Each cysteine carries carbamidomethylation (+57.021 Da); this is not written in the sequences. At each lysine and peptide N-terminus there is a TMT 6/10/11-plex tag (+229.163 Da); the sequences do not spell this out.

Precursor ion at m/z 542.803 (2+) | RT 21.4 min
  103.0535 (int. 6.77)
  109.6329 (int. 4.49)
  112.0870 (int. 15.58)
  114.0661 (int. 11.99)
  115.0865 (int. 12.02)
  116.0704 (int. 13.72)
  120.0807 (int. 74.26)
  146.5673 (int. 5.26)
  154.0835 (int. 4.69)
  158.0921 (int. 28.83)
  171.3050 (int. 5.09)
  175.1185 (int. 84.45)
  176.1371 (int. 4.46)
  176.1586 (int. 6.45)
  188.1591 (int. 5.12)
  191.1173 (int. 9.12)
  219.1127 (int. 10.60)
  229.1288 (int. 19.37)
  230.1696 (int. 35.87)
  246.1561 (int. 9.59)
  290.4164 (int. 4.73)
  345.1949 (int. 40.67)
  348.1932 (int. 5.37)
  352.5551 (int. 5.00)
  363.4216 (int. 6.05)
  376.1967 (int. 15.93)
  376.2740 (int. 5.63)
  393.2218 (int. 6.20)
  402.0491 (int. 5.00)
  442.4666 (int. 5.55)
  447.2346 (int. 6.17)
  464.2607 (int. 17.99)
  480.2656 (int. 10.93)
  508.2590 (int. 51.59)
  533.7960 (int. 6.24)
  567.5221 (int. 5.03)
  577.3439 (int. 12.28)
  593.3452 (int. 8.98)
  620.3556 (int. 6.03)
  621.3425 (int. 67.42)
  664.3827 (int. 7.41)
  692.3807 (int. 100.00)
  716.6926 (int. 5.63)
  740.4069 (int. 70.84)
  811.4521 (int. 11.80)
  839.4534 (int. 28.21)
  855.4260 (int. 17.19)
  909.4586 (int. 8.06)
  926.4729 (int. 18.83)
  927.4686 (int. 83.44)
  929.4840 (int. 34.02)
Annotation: 175.12 [y1], 246.16 [y2], 393.22 [y3], 464.26 [y4], 577.34 [y5], 740.41 [y6], 345.19 [b1], 508.26 [b2], 621.34 [b3], 692.38 [b4], 839.45 [b5], 158.09 [y1-NH3], 229.13 [y2-NH3], 376.20 [y3-NH3], 447.23 [y4-NH3], 480.27 [a2], 593.35 [a3], 664.38 [a4], 811.45 [a5], 533.80 [precursor-H2O²⁺], 191.12 [int. AF-CO], 219.11 [int. AF], 348.19 [int. YIA], 112.09 [immonium R-NH3], 120.08 [immonium F], 230.17 [tag ion]
Assignment: DYIAFAR
Confidence: almost certain
Other possibilities: none found
PTMs: only the fixed ones
Formula: C48[13C]4H78N11[15N]O13
Monoisotopic mass: 1083.5916 Da
Protein match: DNA replication licensing factor MCM4 (MCM4, E1C2U4)
Position in protein: 685-691
Protein's organism: Gallus gallus

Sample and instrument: The sample was sourced from Gallus gallus. The sample: strain: specific-pathogen-free chicken; material: bursa of Fabricius; fraction: 5. The proteins underwent trypsin digestion. Recorded with HCD fragmentation (instrument: Q Exactive Plus).